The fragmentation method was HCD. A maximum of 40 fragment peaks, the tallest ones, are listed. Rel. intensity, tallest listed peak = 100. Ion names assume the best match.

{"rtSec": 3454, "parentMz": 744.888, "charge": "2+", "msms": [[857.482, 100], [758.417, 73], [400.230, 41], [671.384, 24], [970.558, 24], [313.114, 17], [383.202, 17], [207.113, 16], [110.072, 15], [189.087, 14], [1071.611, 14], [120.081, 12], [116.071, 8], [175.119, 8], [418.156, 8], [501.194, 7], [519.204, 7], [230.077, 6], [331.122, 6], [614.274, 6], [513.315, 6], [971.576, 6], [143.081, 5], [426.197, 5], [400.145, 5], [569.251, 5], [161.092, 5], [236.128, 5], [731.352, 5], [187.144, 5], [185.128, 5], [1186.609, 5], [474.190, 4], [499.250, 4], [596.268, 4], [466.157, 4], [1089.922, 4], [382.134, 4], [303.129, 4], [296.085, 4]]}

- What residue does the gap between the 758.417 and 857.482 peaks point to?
  The distance between the peaks is 99.065, which fits the residue mass of valine (V), 99.068.

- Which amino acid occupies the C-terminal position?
  R (arginine).

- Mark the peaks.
  y1 at 175.119; y3 at 400.230; y4 at 513.315; y6 at 671.384; y7 at 758.417; y8 at 857.482; y9 at 970.558; y10 at 1071.611; b2 at 189.087; b3 at 303.129; b4 at 418.156; b5 at 519.204; b7 at 731.352; y3-NH3 at 383.202; b4-H2O at 400.145; b5-H2O at 501.194; b6-H2O at 614.274; a2 at 161.092; internal ND at 230.077; internal TND-H2O at 313.114; internal TND at 331.122

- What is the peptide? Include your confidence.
    STNDTIVSGTLPQR: 99%

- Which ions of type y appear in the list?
  y1, y3, y4, y6, y7, y8, y9 and y10.